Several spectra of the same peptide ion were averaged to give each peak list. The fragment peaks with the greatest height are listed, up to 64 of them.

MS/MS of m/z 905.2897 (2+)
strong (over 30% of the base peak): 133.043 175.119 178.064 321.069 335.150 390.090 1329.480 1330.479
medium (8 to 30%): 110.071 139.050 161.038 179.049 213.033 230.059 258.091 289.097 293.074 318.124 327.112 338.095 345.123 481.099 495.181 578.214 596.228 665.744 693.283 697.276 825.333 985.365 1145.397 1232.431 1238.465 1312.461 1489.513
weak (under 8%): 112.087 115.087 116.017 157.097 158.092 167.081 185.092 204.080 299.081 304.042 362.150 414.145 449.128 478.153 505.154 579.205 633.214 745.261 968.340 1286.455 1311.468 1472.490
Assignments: 175.119 -> y1 +R, 335.150 -> y2 +C[Carbamidomethyl], 495.181 -> y3 +C[Carbamidomethyl], 596.228 -> y4 +T, 697.276 -> y5 +T, 825.333 -> y6 +Q, 985.365 -> y7 +C[Carbamidomethyl], 1145.397 -> y8 +C[Carbamidomethyl], 1232.431 -> y9 +S, 1329.480 -> y10 +P, 1489.513 -> y11 +C[Carbamidomethyl], 745.261 -> y11^2+, 321.069 -> b2 +C[Carbamidomethyl]C[Carbamidomethyl], 481.099 -> b3 +C[Carbamidomethyl], 158.092 -> y1-NH3, 318.124 -> y2-NH3, 478.153 -> y3-NH3, 578.214 -> y4-H2O, 579.205 -> y4-NH3, 968.340 -> y7-NH3, 1311.468 -> y10-H2O, 1312.461 -> y10-NH3, 1472.490 -> y11-NH3, 133.043 -> a1, 293.074 -> a2, 157.097 -> int PS-CO, 167.081 -> int PS-H2O, 185.092 -> int PS, 258.091 -> int C[Carbamidomethyl]P, 289.097 -> int C[Carbamidomethyl]Q, 327.112 -> int C[Carbamidomethyl]PS-H2O, 345.123 -> int C[Carbamidomethyl]PS, 449.128 -> int C[Carbamidomethyl]C[Carbamidomethyl]Q, 505.154 -> int C[Carbamidomethyl]C[Carbamidomethyl]PS, 633.214 -> int PSC[Carbamidomethyl]C[Carbamidomethyl]Q, 112.087 -> imm(R-NH3), 1330.479 -> y10 isotope
Candidate sequences: {"C[Carbamidomethyl]C[Carbamidomethyl]C[Carbamidomethyl]PSC[Carbamidomethyl]C[Carbamidomethyl]QTTC[Carbamidomethyl]C[Carbamidomethyl]R": 0.99}
Mods: carbamidomethylation on C1, carbamidomethylation on C2, carbamidomethylation on C3, carbamidomethylation on C6, carbamidomethylation on C7, carbamidomethylation on C11 and carbamidomethylation on C12; Elemental formula: C62H104N24O25S7; Species: Homo sapiens; Order not fixed by the main ion series: none

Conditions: The sample originates from Homo sapiens. Note that fragmentation was by HCD.